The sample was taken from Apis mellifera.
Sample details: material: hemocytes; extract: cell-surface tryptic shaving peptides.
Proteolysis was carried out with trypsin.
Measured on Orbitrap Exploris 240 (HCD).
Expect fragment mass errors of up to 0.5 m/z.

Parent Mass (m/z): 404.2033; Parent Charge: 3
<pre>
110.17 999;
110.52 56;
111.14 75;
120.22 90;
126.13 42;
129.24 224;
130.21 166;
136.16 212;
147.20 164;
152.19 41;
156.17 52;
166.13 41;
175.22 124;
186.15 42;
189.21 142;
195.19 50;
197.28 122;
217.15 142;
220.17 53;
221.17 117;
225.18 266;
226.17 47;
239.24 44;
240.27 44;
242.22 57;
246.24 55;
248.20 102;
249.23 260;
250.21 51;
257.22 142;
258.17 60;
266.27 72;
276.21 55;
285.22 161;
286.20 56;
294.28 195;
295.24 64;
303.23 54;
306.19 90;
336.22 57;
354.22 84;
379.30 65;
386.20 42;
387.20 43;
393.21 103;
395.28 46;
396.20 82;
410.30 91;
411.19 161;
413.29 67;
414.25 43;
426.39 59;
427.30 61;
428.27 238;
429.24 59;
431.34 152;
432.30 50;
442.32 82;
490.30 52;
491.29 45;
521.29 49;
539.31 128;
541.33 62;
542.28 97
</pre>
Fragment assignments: 147.20: y1 +K, 294.28: y2 +F, 431.34: y3 +H, 225.18: b2 +HS, 354.22: b3 +E, 411.19: b4 +G, 539.31: b5 +Q, 276.21: y2-18, 413.29: y3-18, 541.33: y4-18, 336.22: b3-18, 393.21: b4-18, 110.17: H immonium, 120.22: F immonium, 432.30: y3 isotope
Call: HSEGQLQHFK
Conf.: very strong
Next best: none close
Elemental formula: C53H79N17O16; Monoisotopic mass: 1209.5891 Da; Cleavages seen: 7 of 9; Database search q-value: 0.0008; Source protein: Kinectin isoform X1 (LOC409414, A0A7M7L2R2); Protein positions: 508-517; Organism: Apis mellifera; Neutral mass: 1209.588 Da; Residues whose order the peaks leave open: H1-S2, L6-Q7